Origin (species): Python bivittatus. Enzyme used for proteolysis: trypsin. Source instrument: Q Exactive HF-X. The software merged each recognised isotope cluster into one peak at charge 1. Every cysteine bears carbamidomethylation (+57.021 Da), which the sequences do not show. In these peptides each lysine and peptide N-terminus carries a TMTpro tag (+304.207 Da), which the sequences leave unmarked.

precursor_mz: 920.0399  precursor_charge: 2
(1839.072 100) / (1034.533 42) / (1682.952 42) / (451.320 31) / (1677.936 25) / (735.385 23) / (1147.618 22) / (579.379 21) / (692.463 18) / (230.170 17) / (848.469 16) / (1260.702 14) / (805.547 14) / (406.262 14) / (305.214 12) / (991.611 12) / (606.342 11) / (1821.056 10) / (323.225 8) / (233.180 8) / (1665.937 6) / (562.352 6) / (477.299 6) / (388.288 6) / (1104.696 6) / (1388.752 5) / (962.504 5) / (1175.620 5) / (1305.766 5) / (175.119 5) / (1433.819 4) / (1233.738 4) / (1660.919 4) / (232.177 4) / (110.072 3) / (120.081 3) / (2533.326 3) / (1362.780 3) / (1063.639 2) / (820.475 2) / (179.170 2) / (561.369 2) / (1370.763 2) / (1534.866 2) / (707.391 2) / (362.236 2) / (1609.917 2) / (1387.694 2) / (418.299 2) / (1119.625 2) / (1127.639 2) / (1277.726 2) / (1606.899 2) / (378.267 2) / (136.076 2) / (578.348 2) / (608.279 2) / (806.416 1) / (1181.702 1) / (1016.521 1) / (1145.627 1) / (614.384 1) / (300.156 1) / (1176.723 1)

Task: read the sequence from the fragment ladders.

For precursor m/z 920.0399 and charge 2+: neutral mass 1838.065 Da.

y series read C-terminus first; origin at water plus a proton (19.018):
y1 451.320: +432.302 = K(+304.21)
y2 579.379: +128.059 = Q
y3 692.463: +113.084 = L/I
y4 805.547: +113.084 = L/I
y 991.611: +186.064 = tentatively W, or A + D, or E + G, order unknown
y 1104.696: +113.085 = L/I
y 1233.738: +129.042 = E
y 1362.780: +129.042 = E
y 1433.819: +71.039 = A
The last y ion falls 405.25 short of MH+, which corresponds to T with the terminal +304.21

Beginning at a proton (1.007), read the b ions from the N-terminus:
b1 406.262: +405.255 = T with the terminal +304.21
b2 477.299: +71.037 = A
b3 606.342: +129.043 = E
b4 735.385: +129.043 = E
b5 848.469: +113.084 = L/I
b 1034.533: +186.064 = tentatively W, or A + D, or E + G, order unknown
b 1147.618: +113.085 = L/I
b 1260.702: +113.084 = L/I
b 1388.752: +128.050 = Q
Last b -> MH+ - H2O (whole peptide): 432.31 = K(+304.21)

Partial sequence: TAEEL(186.064 Da)LLQK. Read L as L or I.

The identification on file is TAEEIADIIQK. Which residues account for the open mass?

Gap 186.064 -> AD (186.064)
Its calculated mass is 1838.065 Da, and the precursor gives 1838.065.

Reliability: confident
Labelled peaks: int. IAD = 300.16; tag ion = 305.21; a1 = 378.27; b1 = 406.26; y1 = 451.32; b2 = 477.30; y2-H2O = 561.37; y2-NH3 = 562.35; a3 = 578.35; y2 = 579.38; b3 = 606.34; y3 = 692.46; a4 = 707.39; b4 = 735.39; y4 = 805.55; a5 = 820.48; b5 = 848.47; y6 = 991.61; b7-H2O = 1016.52; b7 = 1034.53; y7 = 1104.70; a8 = 1119.63; b8 = 1147.62; y8 = 1233.74; b9 = 1260.70; y9 = 1362.78; b10 = 1388.75; y10 = 1433.82; p = 1839.07